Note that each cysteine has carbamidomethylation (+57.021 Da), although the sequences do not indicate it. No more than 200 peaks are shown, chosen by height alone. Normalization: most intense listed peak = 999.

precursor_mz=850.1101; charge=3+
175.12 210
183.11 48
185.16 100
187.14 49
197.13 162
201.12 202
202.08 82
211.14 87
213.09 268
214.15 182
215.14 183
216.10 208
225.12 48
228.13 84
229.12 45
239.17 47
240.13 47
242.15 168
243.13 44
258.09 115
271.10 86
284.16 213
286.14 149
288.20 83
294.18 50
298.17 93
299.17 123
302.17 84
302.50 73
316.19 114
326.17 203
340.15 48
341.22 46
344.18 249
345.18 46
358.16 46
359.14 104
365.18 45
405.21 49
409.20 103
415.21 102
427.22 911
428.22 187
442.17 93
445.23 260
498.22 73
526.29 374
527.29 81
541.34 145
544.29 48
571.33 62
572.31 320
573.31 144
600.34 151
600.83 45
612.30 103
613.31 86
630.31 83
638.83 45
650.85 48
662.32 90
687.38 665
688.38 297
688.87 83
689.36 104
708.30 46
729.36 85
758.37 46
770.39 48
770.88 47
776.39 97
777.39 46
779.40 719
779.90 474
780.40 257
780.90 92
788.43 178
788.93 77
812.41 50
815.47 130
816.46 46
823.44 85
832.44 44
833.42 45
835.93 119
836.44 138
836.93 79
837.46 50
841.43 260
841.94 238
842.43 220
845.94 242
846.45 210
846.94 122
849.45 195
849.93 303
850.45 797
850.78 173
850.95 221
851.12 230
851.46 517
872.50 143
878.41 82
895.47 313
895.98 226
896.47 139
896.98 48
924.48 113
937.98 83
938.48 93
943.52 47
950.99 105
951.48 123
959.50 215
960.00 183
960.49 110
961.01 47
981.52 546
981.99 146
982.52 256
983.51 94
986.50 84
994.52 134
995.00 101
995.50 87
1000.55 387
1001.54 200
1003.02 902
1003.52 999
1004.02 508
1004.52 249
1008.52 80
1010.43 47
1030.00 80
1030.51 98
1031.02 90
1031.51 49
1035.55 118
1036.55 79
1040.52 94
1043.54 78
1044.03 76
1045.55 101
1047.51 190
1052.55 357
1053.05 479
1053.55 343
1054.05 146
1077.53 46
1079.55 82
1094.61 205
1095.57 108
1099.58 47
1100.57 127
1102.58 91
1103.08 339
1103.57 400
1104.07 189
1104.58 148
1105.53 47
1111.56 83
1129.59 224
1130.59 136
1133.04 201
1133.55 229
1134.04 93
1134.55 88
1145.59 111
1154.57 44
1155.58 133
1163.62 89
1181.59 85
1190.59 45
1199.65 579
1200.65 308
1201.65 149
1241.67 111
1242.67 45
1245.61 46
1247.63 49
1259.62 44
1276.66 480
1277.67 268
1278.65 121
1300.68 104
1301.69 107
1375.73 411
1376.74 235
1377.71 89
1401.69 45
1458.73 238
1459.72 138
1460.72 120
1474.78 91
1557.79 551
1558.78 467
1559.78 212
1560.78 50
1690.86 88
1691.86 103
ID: (+42.01)-TSLTVSQVDTVVFEGQKPGTSGLR [99%]
Modified residues: acetylation on the N-terminus
Elemental formula: C110H182N30O39
Theoretical neutral mass: 2547.3180 Da
Mass error: -3.8 ppm
Share of listed intensity explained: 47%
Bonds covered: 16 of 23
Source protein: phosphoglucomutase (alpha-D-glucose-1,6-bisphosphate-dependent) (100124235, A0A7M7LMW8)
Residues whose order the peaks leave open: T1-L3, T10-V11, G15-Q16, P18-G19, T20-G22
Fragment ions: y1 175.12 | y2 288.20 | y7 687.38 | y8 815.47 | y10 1000.55 | y11 1129.59 | y12 1276.66 | y12++ 638.83 | y13 1375.73 | y15++ 788.43 | y16 1690.86 | y16++ 845.94 | y17++ 895.47 | y18++ 959.50 | y19++ 1003.02 | y20++ 1052.55 | y21++ 1103.08 | b3 344.18 | b4 445.23 | b19++ 1008.52 | y6-H2O 572.31 | y12-NH3 1259.62 | y12-NH3++ 630.31 | y18-NH3++ 950.99 | y20-H2O++ 1043.54 | b2-H2O 213.09 | b3-H2O 326.17 | b4-H2O 427.22 | b5-H2O 526.29 | b8-NH3 841.43 | b11-H2O 1155.58 | a3 316.19 | SL-H2O internal 183.11 | LT-CO internal 187.14 | LT-H2O internal 197.13 | SL internal 201.12 | LT internal 215.14 | SQ internal 216.10 | QV internal 228.13 | SLT-H2O internal 284.16 | SLT internal 302.17 | b3 iso1 345.18 | b4-H2O iso1 428.22 | b5-H2O iso1 527.29 | y6-H2O iso1 573.31 | y7 iso1 688.38 | y8 iso1 816.46 | b8-NH3 iso1 842.43 | y17++ iso1 895.98 | y17++ iso2 896.47 | y17++ iso3 896.98 | y18++ iso1 960.00 | y19++ iso1 1003.52 | y19++ iso2 1004.02 | y19++ iso3 1004.52 | y20++ iso1 1053.05 | y20++ iso2 1053.55 | y20++ iso3 1054.05 | y21++ iso1 1103.57 | y21++ iso2 1104.07 | y21++ iso3 1104.58 | y11 iso1 1130.59 | y12 iso1 1277.67 | y13 iso1 1376.74 | y16 iso1 1691.86

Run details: Taxonomy: Nasonia vitripennis. Proteolytic enzyme: trypsin. Acquired on Q Exactive HF.